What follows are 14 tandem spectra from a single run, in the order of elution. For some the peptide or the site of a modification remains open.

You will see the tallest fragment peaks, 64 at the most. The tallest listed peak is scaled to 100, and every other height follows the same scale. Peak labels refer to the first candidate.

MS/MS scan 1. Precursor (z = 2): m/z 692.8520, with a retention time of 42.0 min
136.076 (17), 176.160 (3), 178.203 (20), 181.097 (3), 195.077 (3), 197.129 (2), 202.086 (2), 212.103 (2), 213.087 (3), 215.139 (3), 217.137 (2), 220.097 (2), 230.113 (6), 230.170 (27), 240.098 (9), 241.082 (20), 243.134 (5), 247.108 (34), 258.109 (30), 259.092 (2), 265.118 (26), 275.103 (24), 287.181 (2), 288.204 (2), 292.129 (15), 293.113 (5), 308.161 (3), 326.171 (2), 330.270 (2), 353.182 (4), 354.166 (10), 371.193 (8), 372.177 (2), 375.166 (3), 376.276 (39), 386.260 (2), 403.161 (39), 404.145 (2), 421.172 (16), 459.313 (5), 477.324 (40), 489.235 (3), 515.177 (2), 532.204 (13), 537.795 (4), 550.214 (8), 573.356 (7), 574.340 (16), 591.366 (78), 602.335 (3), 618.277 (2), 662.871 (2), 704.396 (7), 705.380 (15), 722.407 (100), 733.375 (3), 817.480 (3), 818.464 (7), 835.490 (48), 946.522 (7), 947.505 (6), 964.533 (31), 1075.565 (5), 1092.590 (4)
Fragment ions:
- y1+, 376.276
- y2+, 477.324
- y3+, 591.366
- y4+, 722.407
- y5+, 835.490
- y6+, 964.533
- y7+, 1092.590
- b2+, 293.113
- b3+, 421.172
- b4+, 550.214
- y2-H2O+, 459.313
- y3-H2O+, 573.356
- y3-NH3+, 574.340
- y4-H2O+, 704.396
- y4-NH3+, 705.380
- y5-H2O+, 817.480
- y5-NH3+, 818.464
- y6-H2O+, 946.522
- y6-NH3+, 947.505
- y7-NH3+, 1075.565
- y7-H2O++, 537.795
- b2-H2O+, 275.103
- b3-H2O+, 403.161
- b3-NH3+, 404.145
- b4-H2O+, 532.204
- a2+, 265.118
- int(EL-CO), 215.139
- int(QE-CO), 230.113
- int(QE-H2O), 240.098
- int(EL), 243.134
- int(QE), 258.109
- int(YQ), 292.129
- int(QEL-H2O), 353.182
- int(QEL), 371.193
- imm. Y, 136.076
- intact tag, 230.170
What it could be: {"EYQELMNTK(tmt)": 0.99}
Backbone bonds with an ion: 7 of 8; Residues the ladder does not order: E1-Y2

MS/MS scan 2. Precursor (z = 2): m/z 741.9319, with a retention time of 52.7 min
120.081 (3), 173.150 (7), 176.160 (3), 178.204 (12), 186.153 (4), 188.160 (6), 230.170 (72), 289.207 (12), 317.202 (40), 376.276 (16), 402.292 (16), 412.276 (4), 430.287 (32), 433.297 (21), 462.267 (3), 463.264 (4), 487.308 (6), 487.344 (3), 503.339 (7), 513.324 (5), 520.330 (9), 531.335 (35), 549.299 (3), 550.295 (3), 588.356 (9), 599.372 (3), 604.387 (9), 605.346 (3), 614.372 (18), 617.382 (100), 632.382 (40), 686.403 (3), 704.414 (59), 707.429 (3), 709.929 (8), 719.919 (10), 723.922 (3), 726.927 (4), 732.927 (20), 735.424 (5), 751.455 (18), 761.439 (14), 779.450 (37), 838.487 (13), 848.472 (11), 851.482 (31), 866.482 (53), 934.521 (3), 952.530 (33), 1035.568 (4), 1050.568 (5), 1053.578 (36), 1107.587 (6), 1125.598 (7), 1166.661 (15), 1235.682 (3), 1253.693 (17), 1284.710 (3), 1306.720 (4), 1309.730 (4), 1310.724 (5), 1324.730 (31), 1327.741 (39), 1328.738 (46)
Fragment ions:
- y1+, 376.276
- y2+, 433.297
- y3+, 520.330
- y4+, 617.382
- y5+, 704.414
- y6+, 851.482
- y7+, 952.530
- y8+, 1053.578
- y9+, 1166.661
- b1+, 317.202
- b2+, 430.287
- b3+, 531.335
- b4+, 632.382
- b5+, 779.450
- b6+, 866.482
- b8+, 1050.568
- b9+, 1107.587
- y4-H2O+, 599.372
- y5-H2O+, 686.403
- y7-H2O+, 934.521
- y8-H2O+, 1035.568
- b2-H2O+, 412.276
- b3-H2O+, 513.324
- b4-H2O+, 614.372
- b5-H2O+, 761.439
- b6-H2O+, 848.472
- a1+, 289.207
- a2+, 402.292
- a3+, 503.339
- a4+, 604.387
- a5+, 751.455
- a6+, 838.487
- prec-H2O++, 732.927
- imm. F, 120.081
- intact tag, 230.170
What it could be: {"(tmt)-SLTTFSPSGK(tmt)": 0.99}
Backbone bonds with an ion: 9 of 9; Residues the ladder does not order: none

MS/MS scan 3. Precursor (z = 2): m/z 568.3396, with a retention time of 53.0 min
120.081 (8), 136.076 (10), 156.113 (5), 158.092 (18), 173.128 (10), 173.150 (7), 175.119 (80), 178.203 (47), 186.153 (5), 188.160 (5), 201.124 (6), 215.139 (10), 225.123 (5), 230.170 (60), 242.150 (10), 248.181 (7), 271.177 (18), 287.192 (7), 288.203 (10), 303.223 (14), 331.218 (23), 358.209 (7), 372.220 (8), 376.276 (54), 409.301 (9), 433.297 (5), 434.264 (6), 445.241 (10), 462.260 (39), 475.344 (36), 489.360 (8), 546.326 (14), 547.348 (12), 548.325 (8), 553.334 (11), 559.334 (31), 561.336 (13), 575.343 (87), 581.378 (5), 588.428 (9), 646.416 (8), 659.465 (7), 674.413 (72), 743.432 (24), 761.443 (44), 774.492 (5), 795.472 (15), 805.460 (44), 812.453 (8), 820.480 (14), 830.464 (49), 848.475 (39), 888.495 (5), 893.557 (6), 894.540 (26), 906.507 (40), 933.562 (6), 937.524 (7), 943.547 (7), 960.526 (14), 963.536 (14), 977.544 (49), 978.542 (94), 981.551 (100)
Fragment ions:
- y1+, 175.119
- y2+, 288.203
- y5+, 561.336
- y7+, 805.460
- b1+, 331.218
- b2+, 462.260
- b3+, 575.343
- b4+, 674.413
- b5+, 761.443
- b6+, 848.475
- y1-NH3+, 158.092
- y2-NH3+, 271.177
- y3-NH3+, 358.209
- y4-NH3+, 445.241
- b5-H2O+, 743.432
- b6-H2O+, 830.464
- b7-H2O+, 943.547
- a1+, 303.223
- a2+, 434.264
- a3+, 547.348
- a4+, 646.416
- a6+, 820.480
- prec-H2O++, 559.334
- int(SL-CO), 173.128
- int(SL), 201.124
- intact tag, 230.170
What it could be: {"(tmt)-TMLVSSLR": 0.99}
Backbone bonds with an ion: 7 of 7; Residues the ladder does not order: none

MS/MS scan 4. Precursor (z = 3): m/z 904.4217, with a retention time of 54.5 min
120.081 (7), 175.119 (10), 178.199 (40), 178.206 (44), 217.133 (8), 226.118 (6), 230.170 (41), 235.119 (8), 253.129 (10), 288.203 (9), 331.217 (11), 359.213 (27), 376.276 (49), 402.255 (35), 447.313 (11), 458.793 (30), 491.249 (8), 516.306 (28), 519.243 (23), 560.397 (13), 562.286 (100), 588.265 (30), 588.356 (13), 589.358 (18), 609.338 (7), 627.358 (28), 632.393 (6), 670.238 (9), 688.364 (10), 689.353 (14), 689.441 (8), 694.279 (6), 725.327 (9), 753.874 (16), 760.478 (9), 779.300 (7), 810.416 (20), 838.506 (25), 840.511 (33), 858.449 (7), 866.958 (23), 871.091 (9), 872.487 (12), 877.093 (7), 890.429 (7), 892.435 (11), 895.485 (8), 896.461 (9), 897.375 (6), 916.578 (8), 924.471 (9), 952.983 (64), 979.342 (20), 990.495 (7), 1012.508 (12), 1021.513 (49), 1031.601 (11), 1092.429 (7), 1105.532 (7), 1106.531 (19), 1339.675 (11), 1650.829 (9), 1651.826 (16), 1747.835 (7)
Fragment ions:
- y1+, 376.276
- y2+, 447.313
- y3+, 560.397
- y4+, 689.441
- y5+, 760.478
- y6+, 916.578
- y6++, 458.793
- y7+, 1031.601
- y7++, 516.306
- y9++, 609.338
- y10++, 689.353
- y11++, 753.874
- y12++, 810.416
- y13++, 866.958
- y14++, 924.471
- y15++, 952.983
- y16++, 1021.513
- b1+, 359.213
- b2+, 519.243
- b3+, 670.238
- b6+, 979.342
- b7+, 1092.429
- y13-NH3++, 858.449
- y16-H2O++, 1012.508
- a1+, 331.217
- a2+, 491.249
- intact tag, 230.170
What it could be: {"(tmt)-EC(cam)C(triox)HGDLLEC(cam)ADDRAELAK(tmt)": 0.90}
Backbone bonds with an ion: 17 of 18; Residues the ladder does not order: A11-D12

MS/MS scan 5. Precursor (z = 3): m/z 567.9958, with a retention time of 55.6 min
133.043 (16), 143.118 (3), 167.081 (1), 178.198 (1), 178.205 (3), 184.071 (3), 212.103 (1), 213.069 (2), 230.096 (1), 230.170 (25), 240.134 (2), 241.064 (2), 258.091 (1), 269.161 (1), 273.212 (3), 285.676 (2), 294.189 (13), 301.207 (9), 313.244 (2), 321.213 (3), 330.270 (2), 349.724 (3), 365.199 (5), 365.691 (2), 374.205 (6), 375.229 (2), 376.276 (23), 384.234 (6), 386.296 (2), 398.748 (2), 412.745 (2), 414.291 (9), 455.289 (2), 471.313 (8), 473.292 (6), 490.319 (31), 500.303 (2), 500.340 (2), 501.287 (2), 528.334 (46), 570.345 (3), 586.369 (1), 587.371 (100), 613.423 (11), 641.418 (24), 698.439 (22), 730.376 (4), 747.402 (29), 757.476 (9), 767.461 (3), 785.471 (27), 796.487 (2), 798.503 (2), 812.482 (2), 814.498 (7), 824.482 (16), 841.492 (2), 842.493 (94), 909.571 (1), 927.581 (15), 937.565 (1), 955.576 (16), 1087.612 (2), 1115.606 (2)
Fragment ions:
- y1+, 376.276
- y2+, 490.319
- y3+, 587.371
- y3++, 294.189
- y4+, 747.402
- y4++, 374.205
- b1+, 301.207
- b2+, 414.291
- b3+, 471.313
- b4+, 528.334
- b5+, 641.418
- b6+, 698.439
- b7+, 785.471
- b8+, 842.493
- b9+, 955.576
- b10+, 1115.606
- y2-NH3+, 473.292
- y3-NH3+, 570.345
- y3-NH3++, 285.676
- y4-NH3+, 730.376
- y4-NH3++, 365.691
- b7-H2O+, 767.461
- b8-H2O+, 824.482
- b9-H2O+, 937.565
- a1+, 273.212
- a2+, 386.296
- a4+, 500.340
- a5+, 613.423
- a7+, 757.476
- a8+, 814.498
- a9+, 927.581
- a10+, 1087.612
- int(PN), 212.103
- int(C(cam)P-CO), 230.096
- int(C(cam)P), 258.091
- imm. C(cam), 133.043
- intact tag, 230.170
What it could be: {"(tmt)-ALGGLGSGIC(cam)PNK(tmt)": 0.99}
Backbone bonds with an ion: 12 of 12; Residues the ladder does not order: none

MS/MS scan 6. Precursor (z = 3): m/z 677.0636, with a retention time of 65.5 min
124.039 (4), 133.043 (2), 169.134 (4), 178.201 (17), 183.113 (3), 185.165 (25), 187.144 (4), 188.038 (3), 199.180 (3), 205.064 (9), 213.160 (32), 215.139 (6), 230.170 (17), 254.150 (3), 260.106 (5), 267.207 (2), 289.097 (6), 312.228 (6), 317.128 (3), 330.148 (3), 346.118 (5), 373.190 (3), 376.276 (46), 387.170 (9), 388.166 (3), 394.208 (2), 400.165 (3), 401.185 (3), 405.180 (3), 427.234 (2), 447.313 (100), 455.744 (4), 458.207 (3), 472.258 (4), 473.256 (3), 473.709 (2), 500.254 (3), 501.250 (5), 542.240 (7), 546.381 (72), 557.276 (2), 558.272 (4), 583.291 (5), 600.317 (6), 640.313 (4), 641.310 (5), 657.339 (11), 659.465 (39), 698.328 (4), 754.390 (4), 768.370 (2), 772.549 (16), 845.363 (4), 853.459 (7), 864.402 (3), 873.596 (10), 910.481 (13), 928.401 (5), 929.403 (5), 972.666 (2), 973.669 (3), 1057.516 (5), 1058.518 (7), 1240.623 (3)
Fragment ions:
- y1+, 376.276
- y2+, 447.313
- y3+, 546.381
- y4+, 659.465
- y5+, 772.549
- y6+, 873.596
- y7+, 972.666
- b2+, 213.160
- b3+, 312.228
- b4+, 472.258
- b6+, 600.317
- b7+, 657.339
- b8+, 754.390
- b9+, 853.459
- b10+, 910.481
- b11+, 1057.516
- a2+, 185.165
- int(TL-CO), 187.144
- int(GM(ox)), 205.064
- int(TL), 215.139
- int(GPV), 254.150
- int(VC(cam)), 260.106
- int(C(cam)GA), 289.097
- int(VC(cam)G), 317.128
- int(C(cam)GAG), 346.118
- int(LVC(cam)), 373.190
- int(VC(cam)GA), 388.166
- int(PVGM(ox)), 401.185
- int(GM(ox)VT), 405.180
- int(PVGM(ox)V), 500.254
- imm. C(cam), 133.043
- intact tag, 230.170
- y7+ isotope, 973.669
- b11+ isotope, 1058.518
What it could be: {"VLVC(cam)GAGPVGM(ox)VTLLVAK(tmt)": 0.99}
Backbone bonds with an ion: 15 of 17; Residues the ladder does not order: V1-L2, G5-A6

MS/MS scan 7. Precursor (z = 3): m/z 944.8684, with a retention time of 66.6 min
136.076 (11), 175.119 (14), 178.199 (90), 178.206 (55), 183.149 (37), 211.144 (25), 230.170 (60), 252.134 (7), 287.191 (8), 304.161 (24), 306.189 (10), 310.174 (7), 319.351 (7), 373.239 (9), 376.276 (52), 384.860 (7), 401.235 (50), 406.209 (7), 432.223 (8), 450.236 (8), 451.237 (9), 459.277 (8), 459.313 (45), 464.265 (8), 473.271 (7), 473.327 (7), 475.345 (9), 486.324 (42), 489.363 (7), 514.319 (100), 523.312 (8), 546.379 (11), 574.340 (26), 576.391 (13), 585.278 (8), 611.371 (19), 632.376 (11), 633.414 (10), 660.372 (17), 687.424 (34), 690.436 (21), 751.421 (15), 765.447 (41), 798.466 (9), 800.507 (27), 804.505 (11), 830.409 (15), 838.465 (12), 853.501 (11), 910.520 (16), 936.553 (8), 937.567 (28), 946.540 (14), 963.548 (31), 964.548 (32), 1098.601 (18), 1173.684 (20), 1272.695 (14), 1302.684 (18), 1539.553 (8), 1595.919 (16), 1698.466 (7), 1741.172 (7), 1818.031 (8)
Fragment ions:
- y1+, 376.276
- y2+, 523.312
- y4+, 751.421
- b1+, 287.191
- b2+, 401.235
- b3+, 514.319
- b4+, 611.371
- b6+, 765.447
- b8+, 963.548
- b10+, 1173.684
- y2-CH4SO+, 459.313
- y3-CH4SO+, 574.340
- y4-CH4SO+, 687.424
- y5-CH4SO+, 800.507
- y6-CH4SO+, 937.567
- a2+, 373.239
- a3+, 486.324
- int(PPG), 252.134
- int(PPGPT), 450.236
- imm. Y, 136.076
- intact tag, 230.170
- b8+ isotope, 964.548
What it could be: {"(tmt)-GNLPPGPTPLPIIGNYHLIDM(ox)K(tmt) via the M+1 peak": 0.90}
Backbone bonds with an ion: 10 of 21; Residues the ladder does not order: P5-G6, P7-T8, P9-L10, P11-L18, I19-D20

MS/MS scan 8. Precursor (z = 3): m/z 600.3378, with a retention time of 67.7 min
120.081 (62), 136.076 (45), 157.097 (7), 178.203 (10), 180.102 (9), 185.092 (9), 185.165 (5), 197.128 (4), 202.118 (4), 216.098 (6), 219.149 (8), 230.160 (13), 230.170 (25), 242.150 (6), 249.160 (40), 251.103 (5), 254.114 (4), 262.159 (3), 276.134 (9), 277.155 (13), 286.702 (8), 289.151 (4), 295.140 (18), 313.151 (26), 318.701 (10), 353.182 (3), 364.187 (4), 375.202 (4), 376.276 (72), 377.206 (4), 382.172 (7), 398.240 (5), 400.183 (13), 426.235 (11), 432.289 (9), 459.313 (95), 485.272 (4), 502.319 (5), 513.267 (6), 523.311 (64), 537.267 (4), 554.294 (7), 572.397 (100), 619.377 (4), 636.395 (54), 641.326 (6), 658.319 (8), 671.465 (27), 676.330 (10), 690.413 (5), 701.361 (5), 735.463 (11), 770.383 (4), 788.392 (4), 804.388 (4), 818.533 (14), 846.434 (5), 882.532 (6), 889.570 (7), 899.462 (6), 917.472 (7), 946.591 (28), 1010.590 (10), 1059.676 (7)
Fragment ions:
- y1+, 376.276
- y2+, 523.311
- y2++, 262.159
- y3+, 636.395
- y3++, 318.701
- y4+, 735.463
- y5+, 882.532
- y7+, 1010.590
- b2+, 277.155
- b3+, 364.187
- b6+, 676.330
- b8+, 846.434
- b9+, 917.472
- y2-CH4SO+, 459.313
- y2-CH4SO++, 230.160
- y3-CH4SO+, 572.397
- y3-CH4SO++, 286.702
- y4-CH4SO+, 671.465
- y5-CH4SO+, 818.533
- y6-CH4SO+, 889.570
- y7-CH4SO+, 946.591
- y8-CH4SO+, 1059.676
- b6-H2O+, 658.319
- b9-H2O+, 899.462
- a2+, 249.160
- int(SP-CO), 157.097
- int(SP), 185.092
- int(SQ), 216.098
- int(QI), 242.150
- int(YS), 251.103
- int(GAF), 276.134
- int(PSQ-H2O), 295.140
- int(PSQ), 313.151
- int(GAFV), 375.202
- int(SPSQ), 400.183
- int(PSQI), 426.235
- int(PSQIGA), 554.294
- imm. F, 120.081
- imm. Y, 136.076
- intact tag, 230.170
What it could be: {"LYSPSQIGAFVLM(ox)K(tmt)": 0.99}
Backbone bonds with an ion: 10 of 13; Residues the ladder does not order: L1-Y2, P4-Q6

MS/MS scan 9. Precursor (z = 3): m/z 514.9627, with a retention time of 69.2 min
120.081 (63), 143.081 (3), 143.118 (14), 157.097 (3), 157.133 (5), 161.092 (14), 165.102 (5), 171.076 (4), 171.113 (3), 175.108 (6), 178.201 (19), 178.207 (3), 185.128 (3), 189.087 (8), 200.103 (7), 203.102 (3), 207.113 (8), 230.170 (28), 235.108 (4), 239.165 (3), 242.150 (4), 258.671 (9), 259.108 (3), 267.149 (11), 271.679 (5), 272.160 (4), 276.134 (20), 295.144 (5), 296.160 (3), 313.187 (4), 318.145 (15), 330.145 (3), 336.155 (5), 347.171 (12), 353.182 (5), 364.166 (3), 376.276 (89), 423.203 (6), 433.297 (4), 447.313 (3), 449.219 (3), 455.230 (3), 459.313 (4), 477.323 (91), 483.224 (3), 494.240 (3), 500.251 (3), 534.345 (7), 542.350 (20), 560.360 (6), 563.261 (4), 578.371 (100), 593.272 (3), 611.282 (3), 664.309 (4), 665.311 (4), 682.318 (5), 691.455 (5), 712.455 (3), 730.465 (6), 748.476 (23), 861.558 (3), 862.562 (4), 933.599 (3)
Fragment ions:
- y1+, 376.276
- y2+, 477.323
- y2++, 239.165
- y3+, 578.371
- y4+, 691.455
- y5+, 748.476
- y6+, 861.558
- b2+, 189.087
- b3+, 336.155
- b4+, 483.224
- b5+, 611.282
- b6+, 682.318
- y2-H2O+, 459.313
- y3-H2O+, 560.360
- y5-H2O+, 730.465
- b2-H2O+, 171.076
- b3-H2O+, 318.145
- b5-H2O+, 593.272
- b6-H2O+, 664.309
- a2+, 161.092
- a4+, 455.230
- int(LG-CO), 143.118
- int(AL-CO), 157.133
- int(LG), 171.113
- int(TT-CO), 175.108
- int(AL), 185.128
- int(QA), 200.103
- int(TT), 203.102
- int(SF-CO), 207.113
- int(SF), 235.108
- int(ALG), 242.150
- int(FF-CO), 267.149
- int(GIT), 272.160
- int(FQ), 276.134
- int(FF), 295.144
- int(QAL), 313.187
- int(FQA), 347.171
- int(FFQ), 423.203
- int(FFQA), 494.240
- imm. F, 120.081
- intact tag, 230.170
- y6+ isotope, 862.562
What it could be: {"TSFFQALGITTK(tmt)": 0.99}
Backbone bonds with an ion: 10 of 11; Residues the ladder does not order: T1-S2

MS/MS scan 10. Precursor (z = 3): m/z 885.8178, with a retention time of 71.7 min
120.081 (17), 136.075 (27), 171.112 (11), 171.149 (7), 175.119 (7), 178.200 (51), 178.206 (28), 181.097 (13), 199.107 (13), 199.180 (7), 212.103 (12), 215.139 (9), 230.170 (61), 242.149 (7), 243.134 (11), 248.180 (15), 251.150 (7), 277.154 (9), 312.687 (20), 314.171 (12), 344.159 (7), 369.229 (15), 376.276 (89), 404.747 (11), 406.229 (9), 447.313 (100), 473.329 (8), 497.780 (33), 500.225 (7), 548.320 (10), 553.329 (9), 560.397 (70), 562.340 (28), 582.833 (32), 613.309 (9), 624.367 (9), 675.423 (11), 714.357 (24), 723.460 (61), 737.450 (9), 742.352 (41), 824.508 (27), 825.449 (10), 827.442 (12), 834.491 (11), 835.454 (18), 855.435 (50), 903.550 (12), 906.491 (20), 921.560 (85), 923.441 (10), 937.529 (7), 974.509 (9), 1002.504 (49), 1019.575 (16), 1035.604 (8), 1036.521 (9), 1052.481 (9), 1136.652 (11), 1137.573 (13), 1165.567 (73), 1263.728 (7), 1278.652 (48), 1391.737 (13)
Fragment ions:
- y1+, 376.276
- y2+, 447.313
- y3+, 560.397
- y4+, 723.460
- y5+, 824.508
- y6+, 921.560
- y7+, 1035.604
- y8+, 1136.652
- b2+, 243.134
- b3+, 314.171
- b6+, 742.352
- b7+, 855.435
- b8+, 1002.504
- b9+, 1165.567
- b10+, 1278.652
- b11+, 1391.737
- y6-H2O+, 903.550
- a2+, 215.139
- a6+, 714.357
- a7+, 827.442
- a8+, 974.509
- a9+, 1137.573
- int(PT-CO), 171.112
- int(PT-H2O), 181.097
- int(PT), 199.107
- int(NP), 212.103
- int(LQ), 242.149
- int(HL), 251.150
- int(YL), 277.154
- int(QTN), 344.159
- int(AYQH), 500.225
- imm. F, 120.081
- imm. Y, 136.075
- intact tag, 230.170
What it could be: {"LEAYQHLFYLLQTNPTYLAK(tmt)": 0.99}
Backbone bonds with an ion: 16 of 19; Residues the ladder does not order: L1-E2, Y4-H6

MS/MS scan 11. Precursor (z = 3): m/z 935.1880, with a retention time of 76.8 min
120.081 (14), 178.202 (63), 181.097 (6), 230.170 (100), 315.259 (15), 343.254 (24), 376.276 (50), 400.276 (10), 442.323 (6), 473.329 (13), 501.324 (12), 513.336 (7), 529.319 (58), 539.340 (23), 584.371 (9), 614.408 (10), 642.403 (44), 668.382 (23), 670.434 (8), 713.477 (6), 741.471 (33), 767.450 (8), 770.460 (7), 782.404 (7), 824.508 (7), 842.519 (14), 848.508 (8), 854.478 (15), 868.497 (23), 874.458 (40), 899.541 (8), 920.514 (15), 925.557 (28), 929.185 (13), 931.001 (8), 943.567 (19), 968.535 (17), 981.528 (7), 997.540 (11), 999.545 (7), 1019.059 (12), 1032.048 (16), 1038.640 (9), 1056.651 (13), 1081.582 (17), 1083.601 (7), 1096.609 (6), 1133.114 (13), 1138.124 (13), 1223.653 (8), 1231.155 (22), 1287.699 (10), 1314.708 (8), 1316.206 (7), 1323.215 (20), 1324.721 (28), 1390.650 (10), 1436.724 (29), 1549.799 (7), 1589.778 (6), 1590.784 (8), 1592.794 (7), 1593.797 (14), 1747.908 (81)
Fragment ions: no ion series assigned
What it could be: no reliable match

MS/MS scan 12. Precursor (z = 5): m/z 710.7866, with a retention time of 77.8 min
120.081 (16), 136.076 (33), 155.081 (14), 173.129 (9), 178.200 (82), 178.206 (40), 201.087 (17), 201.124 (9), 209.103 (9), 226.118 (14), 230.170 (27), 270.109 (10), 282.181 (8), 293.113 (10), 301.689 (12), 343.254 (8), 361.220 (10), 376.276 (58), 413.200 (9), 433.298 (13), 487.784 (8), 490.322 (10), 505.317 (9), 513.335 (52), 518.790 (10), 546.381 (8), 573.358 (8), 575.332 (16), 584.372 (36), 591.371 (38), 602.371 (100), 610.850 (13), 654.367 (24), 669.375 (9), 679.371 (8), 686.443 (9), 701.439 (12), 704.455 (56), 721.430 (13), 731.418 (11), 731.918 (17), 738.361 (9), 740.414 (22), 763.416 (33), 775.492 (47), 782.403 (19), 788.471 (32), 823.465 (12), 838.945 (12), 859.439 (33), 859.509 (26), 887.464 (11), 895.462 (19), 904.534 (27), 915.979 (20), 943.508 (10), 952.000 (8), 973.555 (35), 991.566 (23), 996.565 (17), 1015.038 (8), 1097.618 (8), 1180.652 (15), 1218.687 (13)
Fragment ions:
- y1+, 376.276
- y2+, 505.317
- y3+, 602.371
- y3++, 301.689
- y4+, 701.439
- y5+, 788.471
- y6+, 859.509
- y7+, 996.565
- y8+, 1097.618
- y10++, 679.371
- y12++, 763.416
- b1+, 343.254
- b2+, 490.322
- b3+, 591.371
- b4+, 704.455
- b5+, 775.492
- b6+, 904.534
- b7+, 991.566
- b10+, 1218.687
- y9-CH4SO+, 1180.652
- y12-CH4SO++, 731.418
- b3-H2O+, 573.358
- b4-H2O+, 686.443
- b7-H2O+, 973.555
- int(SL-CO), 173.129
- int(AE), 201.087
- int(SL), 201.124
- int(HA), 209.103
- int(LPA), 282.181
- int(YE), 293.113
- int(SVPE), 413.200
- imm. F, 120.081
- imm. Y, 136.076
- intact tag, 230.170
- y12-CH4SO++ isotope, 731.918
What it could be: {"(tmt)-LFTLAESLGGYESLAELPAIM(ox)THASVPEK(tmt) via the M+1 peak": 0.99}
Backbone bonds with an ion: 18 of 28; Residues the ladder does not order: L8-G10, Y11-L17, P18-A19, I20-M21

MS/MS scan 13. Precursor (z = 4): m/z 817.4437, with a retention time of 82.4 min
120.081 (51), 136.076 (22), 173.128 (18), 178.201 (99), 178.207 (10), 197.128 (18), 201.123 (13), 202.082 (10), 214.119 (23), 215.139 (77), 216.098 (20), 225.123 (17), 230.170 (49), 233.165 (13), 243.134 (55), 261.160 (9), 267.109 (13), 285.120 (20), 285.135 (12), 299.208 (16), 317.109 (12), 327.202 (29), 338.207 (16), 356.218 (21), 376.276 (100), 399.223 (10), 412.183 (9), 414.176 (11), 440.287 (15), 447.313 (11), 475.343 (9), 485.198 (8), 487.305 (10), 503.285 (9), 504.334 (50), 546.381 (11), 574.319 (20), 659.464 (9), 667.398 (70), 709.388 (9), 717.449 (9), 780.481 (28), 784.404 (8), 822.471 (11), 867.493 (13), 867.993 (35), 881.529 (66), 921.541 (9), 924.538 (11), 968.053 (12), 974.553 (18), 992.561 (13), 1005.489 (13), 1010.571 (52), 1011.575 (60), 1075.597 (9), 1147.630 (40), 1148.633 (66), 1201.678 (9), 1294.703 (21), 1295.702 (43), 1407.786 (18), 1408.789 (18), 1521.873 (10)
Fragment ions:
- y1+, 376.276
- y2+, 504.334
- y3+, 667.398
- y4+, 780.481
- y5+, 881.529
- y6+, 1010.571
- y7+, 1147.630
- y7++, 574.319
- y8+, 1294.703
- y9+, 1407.786
- y13++, 867.493
- b2+, 243.134
- b3+, 356.218
- b4+, 503.285
- b9+, 1005.489
- y2-NH3+, 487.305
- y6-H2O+, 992.561
- b2-H2O+, 225.123
- b3-H2O+, 338.207
- a2+, 215.139
- int(SI-CO), 173.128
- int(SI), 201.123
- int(NS), 202.082
- int(GGV), 214.119
- int(SQ), 216.098
- int(LF-CO), 233.165
- int(LF), 261.160
- int(HE), 267.109
- int(FH), 285.135
- int(DNS), 317.109
- int(IGGV), 327.202
- int(FHE), 414.176
- imm. F, 120.081
- imm. Y, 136.076
- intact tag, 230.170
- y6+ isotope, 1011.575
- y9+ isotope, 1408.789
What it could be: {"ELLFSVDNSISQSIGGVILFHETLYQK(tmt)": 0.99}
Backbone bonds with an ion: 14 of 26; Residues the ladder does not order: E1-L2, S5-S9, I10-I14, G15-I18

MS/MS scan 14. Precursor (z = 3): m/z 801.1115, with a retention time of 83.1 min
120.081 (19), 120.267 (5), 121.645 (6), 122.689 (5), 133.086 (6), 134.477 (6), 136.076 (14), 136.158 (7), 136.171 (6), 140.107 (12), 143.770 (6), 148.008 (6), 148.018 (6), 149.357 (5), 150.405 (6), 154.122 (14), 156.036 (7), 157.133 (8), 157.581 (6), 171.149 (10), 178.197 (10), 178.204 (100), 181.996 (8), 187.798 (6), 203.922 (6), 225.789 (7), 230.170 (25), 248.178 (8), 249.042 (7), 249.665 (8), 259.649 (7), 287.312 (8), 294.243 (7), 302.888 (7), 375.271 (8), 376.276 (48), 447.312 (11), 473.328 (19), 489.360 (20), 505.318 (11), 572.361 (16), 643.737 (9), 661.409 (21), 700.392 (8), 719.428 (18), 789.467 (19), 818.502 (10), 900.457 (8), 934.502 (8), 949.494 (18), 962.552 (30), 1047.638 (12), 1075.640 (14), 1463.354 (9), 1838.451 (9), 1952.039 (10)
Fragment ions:
- y1+, 376.276
- y2+, 489.360
- y4+, 661.409
- y6+, 789.467
- y7+, 949.494
- b3+, 572.361
- b4+, 719.428
- b5+, 818.502
- b7+, 962.552
- b8+, 1075.640
- a8+, 1047.638
- imm. F, 120.081
- imm. Y, 136.076
- intact tag, 230.170
What it could be: {"K(tmt)VDFVSGLYTLC(cam)GAGDIK(tmt)": 0.98}
Backbone bonds with an ion: 10 of 17; Residues the ladder does not order: K1-D3, S6-G7, Y9-L11, G13-A14, G15-D16

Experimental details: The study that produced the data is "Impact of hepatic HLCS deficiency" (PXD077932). Sampled organism(s): Mus musculus. Liver lysed in 8 M urea/TEAB, digested with LysC and trypsin, TMT 10-plex labelled, basic pH reverse-phase fractionation into 24 fractions, each run 2 h on Easy nLC 1200 with Orbitrap Fusion Lumos, HCD MS2. Experimental condition: run type: fraction series; material: liver; genotype: Hlcs floxed; time: 24 h fasted; tmt mix: eGFP-injected control and iCre-injected Hlcs liver knockout; fraction: 11. Protease: trypsin. Instrument used: Orbitrap Fusion Lumos. Fragmentation used: HCD.